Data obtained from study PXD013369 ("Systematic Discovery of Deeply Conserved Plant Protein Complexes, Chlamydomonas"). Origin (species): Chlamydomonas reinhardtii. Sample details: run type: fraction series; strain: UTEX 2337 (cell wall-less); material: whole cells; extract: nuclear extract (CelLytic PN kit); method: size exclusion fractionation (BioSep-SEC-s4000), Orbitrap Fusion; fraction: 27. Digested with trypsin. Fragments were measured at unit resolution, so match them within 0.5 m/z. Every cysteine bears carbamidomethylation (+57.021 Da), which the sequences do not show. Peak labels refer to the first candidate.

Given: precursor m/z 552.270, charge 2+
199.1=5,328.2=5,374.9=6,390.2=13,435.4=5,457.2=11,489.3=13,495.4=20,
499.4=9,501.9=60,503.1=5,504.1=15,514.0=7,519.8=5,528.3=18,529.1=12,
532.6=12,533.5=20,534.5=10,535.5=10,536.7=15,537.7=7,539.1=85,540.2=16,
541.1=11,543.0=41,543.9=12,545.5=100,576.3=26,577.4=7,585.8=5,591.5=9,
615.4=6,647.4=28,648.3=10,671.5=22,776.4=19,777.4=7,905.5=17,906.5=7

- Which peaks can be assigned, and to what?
  y3 +NTR 390.2 | y4 +V 489.3 | y5 +S 576.3 | y6 +A 647.4 | y7 +E 776.4 | y8 +E 905.5 | y9++ +P 501.9 | b2 +TP 199.1 | b3 +E 328.2 | b4 +E 457.2 | b5 +A 528.3 | b6 +S 615.4 | parent-H2O++ 543.0 | y5 M+1 577.4 | y6 M+1 648.3 | y7 M+1 777.4 | y8 M+1 906.5

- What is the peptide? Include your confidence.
    TPEEASVNTR: near certain, 99%

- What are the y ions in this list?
  y3, y4, y5, y6, y7, y8 and y9.

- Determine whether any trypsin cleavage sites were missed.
  The peptide contains none.

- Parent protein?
  Peptidase M11 gametolysin domain-containing protein (CHLRE_03g144564v5, A8J363), residues 106 to 115.

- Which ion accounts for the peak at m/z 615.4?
  m/z 615.4 corresponds to b6, i.e. the first 6 residues (TPEEAS), charge 1+.